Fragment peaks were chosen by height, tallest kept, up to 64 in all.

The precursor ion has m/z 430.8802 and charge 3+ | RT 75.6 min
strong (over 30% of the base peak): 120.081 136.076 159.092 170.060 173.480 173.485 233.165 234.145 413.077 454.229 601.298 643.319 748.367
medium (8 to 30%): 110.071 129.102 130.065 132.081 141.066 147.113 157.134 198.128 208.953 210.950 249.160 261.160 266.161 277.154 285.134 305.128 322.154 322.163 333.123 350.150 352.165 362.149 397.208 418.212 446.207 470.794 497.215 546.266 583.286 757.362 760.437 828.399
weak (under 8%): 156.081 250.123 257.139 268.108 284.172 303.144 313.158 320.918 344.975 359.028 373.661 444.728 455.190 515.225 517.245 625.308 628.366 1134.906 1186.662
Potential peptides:
  WYLANPDFHK | 0.99
Modified residues: none | Chemical formula: C63H83N15O15 | Calculated mass: 1289.6193 Da | Matched intensity: 30% | Cleavages seen: 7 of 9 | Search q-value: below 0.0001 | Precursor neutral mass: 1289.619 Da
Fragment matches: imm(H) (110.071), imm(F) (120.081), y1-H2O (129.102), imm(Y) (136.076), y1 (147.113), imm(W) (159.092), y2-H2O (266.161), y2 (284.172), y5-H2O++ (313.158), a2 (322.154), y5++ (322.163), b2 (350.150), int. PDFH (497.215), y4 (546.266), y5-H2O (625.308), y5 (643.319), y6 (757.362), y7 (828.399)

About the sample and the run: Sample source (organism): Chlamydomonas reinhardtii. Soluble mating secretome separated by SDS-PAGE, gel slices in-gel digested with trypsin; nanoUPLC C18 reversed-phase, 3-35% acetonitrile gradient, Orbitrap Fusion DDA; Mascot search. Proteins were proteolysed with trypsin. Peptides were fragmented with HCD and the spectra were recorded on Orbitrap Fusion.